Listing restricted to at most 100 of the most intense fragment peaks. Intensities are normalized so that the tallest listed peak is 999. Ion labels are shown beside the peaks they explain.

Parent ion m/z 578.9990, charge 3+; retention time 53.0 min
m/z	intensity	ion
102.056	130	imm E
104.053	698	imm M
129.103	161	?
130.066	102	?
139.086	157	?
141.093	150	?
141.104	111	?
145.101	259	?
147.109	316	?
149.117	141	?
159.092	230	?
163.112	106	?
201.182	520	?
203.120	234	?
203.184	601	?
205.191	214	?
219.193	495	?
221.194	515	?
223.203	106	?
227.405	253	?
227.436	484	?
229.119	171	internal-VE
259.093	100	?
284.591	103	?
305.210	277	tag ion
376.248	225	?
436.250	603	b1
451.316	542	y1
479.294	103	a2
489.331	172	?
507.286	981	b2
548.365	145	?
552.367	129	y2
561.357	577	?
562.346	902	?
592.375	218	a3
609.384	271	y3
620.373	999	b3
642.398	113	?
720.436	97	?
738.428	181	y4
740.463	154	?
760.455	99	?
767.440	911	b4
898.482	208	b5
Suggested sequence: (+304.21)-MALFMVEGTK(+304.21)
Match confidence: strong
PTMs: an iTRAQ 8-plex tag on the N-terminus and an iTRAQ 8-plex tag on K10; Molecular formula: C64[13C]14H131N17[15N]2O20S2; Monoisotopic mass: 1733.9670 Da; Mass error: +4.7 ppm; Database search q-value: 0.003; Precursor neutral mass: 1733.975 Da; Residues whose order the peaks leave open: none

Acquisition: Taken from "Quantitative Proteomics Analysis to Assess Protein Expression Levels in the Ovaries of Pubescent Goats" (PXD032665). Species sampled: Capra hircus. The sample: strain: Anhui white goat; material: ovary; itraq mix: prepubertal and pubertal ovaries. The peptides come from proteins digested with trypsin. Mass spectrometer used: Q Exactive HF.